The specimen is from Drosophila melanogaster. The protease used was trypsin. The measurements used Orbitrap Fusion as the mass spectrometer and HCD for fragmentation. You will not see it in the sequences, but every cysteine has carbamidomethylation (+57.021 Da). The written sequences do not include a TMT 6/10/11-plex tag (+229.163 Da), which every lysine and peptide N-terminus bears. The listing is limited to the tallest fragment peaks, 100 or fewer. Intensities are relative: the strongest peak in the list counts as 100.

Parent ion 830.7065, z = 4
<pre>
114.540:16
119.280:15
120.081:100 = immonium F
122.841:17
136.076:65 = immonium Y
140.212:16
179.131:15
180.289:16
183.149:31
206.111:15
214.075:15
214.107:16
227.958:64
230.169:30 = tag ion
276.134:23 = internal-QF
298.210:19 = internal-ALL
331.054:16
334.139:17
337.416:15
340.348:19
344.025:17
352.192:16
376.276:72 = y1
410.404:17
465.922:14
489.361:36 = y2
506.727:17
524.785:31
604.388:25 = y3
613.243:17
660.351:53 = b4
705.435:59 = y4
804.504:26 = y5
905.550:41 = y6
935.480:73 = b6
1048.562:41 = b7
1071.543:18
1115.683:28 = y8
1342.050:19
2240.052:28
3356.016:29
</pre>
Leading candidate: STNQFQIFYTALLYNGNPITVTDLK 0.90
Elemental formula: C148[13C]8H241N33[15N]2O44 | Theoretical neutral mass: 3318.7906 Da | Mass error: +1.9 ppm | Explained intensity: 57% | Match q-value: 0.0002 | From protein: V-type proton ATPase subunit S1 (VhaAC45, Q7JR49) | Position in protein: 198-222 | Organism: Drosophila melanogaster | Order not shown by the fragments: S1-Q4, F5-Q6, F8-N17, P18-I19